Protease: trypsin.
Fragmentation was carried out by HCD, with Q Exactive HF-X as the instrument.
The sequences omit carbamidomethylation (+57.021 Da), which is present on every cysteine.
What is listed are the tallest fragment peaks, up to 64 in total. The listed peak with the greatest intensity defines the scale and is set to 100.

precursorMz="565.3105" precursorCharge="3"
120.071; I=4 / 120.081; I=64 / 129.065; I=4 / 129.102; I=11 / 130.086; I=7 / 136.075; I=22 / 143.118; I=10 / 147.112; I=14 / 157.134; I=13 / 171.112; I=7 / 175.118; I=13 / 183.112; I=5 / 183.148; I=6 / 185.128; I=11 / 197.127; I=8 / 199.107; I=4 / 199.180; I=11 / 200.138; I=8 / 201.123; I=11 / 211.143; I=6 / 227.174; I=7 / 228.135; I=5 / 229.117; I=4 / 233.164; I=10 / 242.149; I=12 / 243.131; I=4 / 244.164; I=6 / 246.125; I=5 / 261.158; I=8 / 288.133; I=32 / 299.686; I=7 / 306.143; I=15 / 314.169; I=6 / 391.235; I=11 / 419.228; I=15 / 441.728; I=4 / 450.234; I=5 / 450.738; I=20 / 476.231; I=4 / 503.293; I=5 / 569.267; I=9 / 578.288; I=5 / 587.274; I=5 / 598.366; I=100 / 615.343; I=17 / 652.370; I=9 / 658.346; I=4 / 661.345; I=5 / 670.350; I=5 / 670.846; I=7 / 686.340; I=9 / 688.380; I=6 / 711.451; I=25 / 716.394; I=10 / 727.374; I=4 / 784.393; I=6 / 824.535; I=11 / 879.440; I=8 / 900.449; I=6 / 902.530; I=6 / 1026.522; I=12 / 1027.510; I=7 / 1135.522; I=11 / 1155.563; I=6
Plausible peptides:
- AGLIALEFYTPENKK - 0.99
Formula: C79H124N18O23; Monoisotopic mass: 1692.9087 Da; Precursor error: +0.6 ppm; Explained intensity: 29%; Precursor neutral mass: 1692.910 Da; Order not shown by the fragments: A1-G2, A5-L6, F8-Y9, P11-K14
Peak annotations: imm(F) at 120.081 | b2 at 129.065 | y1-H2O at 129.102 | y1-NH3 at 130.086 | imm(Y) at 136.075 | y1 at 147.112 | b3 at 242.149 | int ALE at 314.169 | y9^2 at 578.288 | y5 at 615.343 | y11-H2O^2 at 661.345 | y11^2 at 670.350 | y11^2 isotope at 670.846 | y6 at 716.394 | y8 at 1026.522 | y9 at 1155.563